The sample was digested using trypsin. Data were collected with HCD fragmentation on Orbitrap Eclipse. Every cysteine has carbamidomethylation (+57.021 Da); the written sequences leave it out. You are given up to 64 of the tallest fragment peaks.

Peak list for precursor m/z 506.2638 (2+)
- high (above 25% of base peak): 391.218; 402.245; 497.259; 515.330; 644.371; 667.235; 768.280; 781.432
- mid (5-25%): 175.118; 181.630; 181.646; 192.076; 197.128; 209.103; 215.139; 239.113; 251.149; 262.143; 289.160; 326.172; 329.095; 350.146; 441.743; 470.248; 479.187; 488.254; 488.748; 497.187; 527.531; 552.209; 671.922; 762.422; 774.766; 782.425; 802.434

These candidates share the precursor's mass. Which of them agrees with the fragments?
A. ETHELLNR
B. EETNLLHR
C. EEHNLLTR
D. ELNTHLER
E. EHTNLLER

Candidate A, ETHELLNR.

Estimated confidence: high
Fragment annotation: 175.118 [y1], 239.113 [int. TH], 289.160 [y2], 350.146 [b3-H2O], 391.218 [y6++], 402.245 [y3], 441.743 [y7++], 479.187 [b4-H2O], 497.259 [prec-H2O++], 515.330 [y4], 644.371 [y5], 781.432 [y6]